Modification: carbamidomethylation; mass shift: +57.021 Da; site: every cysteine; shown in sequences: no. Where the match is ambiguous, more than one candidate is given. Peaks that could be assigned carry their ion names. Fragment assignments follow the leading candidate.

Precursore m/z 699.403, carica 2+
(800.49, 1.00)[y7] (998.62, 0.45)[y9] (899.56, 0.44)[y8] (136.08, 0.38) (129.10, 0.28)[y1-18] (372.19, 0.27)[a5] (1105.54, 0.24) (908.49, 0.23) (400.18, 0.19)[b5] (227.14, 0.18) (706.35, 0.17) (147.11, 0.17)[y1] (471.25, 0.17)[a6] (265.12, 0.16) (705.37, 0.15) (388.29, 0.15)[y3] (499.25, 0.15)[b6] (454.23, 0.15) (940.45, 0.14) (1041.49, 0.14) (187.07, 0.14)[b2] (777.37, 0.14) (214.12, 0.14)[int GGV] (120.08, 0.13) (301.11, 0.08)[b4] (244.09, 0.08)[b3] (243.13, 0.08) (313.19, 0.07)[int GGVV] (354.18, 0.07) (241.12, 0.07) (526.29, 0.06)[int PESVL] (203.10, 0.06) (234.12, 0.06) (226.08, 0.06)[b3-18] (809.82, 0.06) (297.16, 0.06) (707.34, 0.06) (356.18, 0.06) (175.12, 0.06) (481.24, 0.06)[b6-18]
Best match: GEGGVVVPESVLKK 99%
Modifications: none | Chemical formula: C62H108N16O20 | Explained intensity: 58% | Cleavages seen: 8 of 13 | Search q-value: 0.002 | Species: Solanum lycopersicum | Measured neutral mass: 1396.791 Da

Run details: The biological source of the sample is Solanum lycopersicum. Sample conditions: strain: Micro-Tom; material: stamens from 10 mm floral buds. Enzyme used for proteolysis: trypsin. Instrument = Q Exactive.